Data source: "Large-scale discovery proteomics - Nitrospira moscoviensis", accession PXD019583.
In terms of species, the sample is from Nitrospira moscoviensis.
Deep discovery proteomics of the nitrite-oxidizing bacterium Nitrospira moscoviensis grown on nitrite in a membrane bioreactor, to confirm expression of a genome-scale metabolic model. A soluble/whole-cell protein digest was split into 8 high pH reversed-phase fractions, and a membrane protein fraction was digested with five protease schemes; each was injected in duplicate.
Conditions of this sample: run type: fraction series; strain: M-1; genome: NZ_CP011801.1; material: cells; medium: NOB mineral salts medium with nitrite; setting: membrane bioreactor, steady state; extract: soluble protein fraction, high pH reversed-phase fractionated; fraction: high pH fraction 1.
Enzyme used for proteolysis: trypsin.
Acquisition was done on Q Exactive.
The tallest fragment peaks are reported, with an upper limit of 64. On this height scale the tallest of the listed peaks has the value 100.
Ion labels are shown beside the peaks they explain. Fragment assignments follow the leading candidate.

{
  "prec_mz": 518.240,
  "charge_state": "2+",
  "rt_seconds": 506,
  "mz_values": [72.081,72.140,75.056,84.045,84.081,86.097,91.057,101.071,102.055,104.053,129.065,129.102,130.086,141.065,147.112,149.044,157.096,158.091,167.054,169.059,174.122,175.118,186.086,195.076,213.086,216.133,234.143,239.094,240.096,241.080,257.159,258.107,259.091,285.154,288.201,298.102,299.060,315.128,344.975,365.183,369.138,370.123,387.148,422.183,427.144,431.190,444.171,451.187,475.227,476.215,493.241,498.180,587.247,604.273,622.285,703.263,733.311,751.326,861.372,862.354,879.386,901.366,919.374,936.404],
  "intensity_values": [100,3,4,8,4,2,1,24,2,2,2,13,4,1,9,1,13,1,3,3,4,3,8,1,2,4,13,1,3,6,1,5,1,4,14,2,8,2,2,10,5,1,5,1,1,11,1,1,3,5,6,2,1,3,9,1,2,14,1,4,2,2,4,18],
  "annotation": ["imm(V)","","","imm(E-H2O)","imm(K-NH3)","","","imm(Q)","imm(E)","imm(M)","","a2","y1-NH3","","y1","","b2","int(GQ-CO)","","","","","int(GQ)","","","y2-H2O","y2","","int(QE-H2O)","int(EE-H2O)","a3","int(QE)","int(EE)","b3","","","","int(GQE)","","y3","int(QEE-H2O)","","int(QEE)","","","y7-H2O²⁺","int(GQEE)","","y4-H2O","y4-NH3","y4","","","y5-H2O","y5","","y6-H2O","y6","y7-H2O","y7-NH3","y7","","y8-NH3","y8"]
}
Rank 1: VGQEEQMSK, probability 99%
Modified residues: none; Monoisotopic mass: 1034.4703 Da; Cleavages seen: 8 of 8; Protein match: Putative Tol-Pal system protein YbgF (Modular protein) (NITMOv2_3694, A0A0K2GGL8); Residues: 229-237; Order not shown by the fragments: none